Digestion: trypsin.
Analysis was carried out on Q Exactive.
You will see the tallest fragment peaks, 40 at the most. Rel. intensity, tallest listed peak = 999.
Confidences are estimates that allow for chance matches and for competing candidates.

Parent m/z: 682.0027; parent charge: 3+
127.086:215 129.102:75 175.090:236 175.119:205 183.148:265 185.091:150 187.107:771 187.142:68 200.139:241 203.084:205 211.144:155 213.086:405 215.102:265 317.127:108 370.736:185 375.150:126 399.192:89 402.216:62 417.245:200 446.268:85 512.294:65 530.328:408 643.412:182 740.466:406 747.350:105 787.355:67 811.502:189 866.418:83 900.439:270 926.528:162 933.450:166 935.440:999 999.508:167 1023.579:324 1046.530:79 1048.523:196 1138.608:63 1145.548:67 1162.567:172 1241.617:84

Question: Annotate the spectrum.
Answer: 175.119 (y1) | 417.245 (y3) | 530.328 (y4) | 643.412 (y5) | 740.466 (y6) | 370.736 (y6(2+)) | 811.502 (y7) | 926.528 (y8) | 1023.579 (y9) | 512.294 (y9(2+)) | 1138.608 (y10) | 1241.617 (y11) | 215.102 (b2) | 187.107 (a2) | 183.148 (int PI-CO) | 185.091 (int DP-CO) | 211.144 (int PI) | 213.086 (int DP) | 375.150 (int TTGD)

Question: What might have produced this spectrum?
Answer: DVTTGDTLCDPDAPIILER (99%)
Probably co-isolated: DRVEDATLVLSVGDEVEAK [z=3] - 747.350 (y7) | 787.355 (b7) | 900.439 (b8) | 933.450 (y9) | 999.508 (b9) | 1046.530 (y10)